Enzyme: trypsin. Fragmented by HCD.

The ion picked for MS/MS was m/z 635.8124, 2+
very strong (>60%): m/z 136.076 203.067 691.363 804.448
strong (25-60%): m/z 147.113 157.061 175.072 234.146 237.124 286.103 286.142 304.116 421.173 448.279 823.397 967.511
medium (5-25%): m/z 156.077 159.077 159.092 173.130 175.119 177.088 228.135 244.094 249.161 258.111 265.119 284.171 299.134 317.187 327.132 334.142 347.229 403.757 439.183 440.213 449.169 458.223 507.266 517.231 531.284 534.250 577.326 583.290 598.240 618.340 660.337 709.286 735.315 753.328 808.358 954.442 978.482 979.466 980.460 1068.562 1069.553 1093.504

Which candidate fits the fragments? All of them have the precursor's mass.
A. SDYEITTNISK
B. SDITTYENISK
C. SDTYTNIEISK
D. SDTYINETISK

Candidate D.

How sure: firm, 99%
Annotated peaks:
* 136.076 = imm Y
* 147.113 = y1
* 175.072 = a2
* 203.067 = b2
* 228.135 = IN internal
* 234.146 = y2
* 237.124 = TY-CO internal
* 244.094 = NE internal
* 265.119 = TY internal
* 286.103 = b3-H2O
* 304.116 = b3
* 347.229 = y3
* 448.279 = y4
* 449.169 = b4-H2O
* 458.223 = INET internal
* 577.326 = y5
* 583.290 = y10-H2O²⁺
* 691.363 = y6
* 804.448 = y7
* 967.511 = y8
* 1068.562 = y9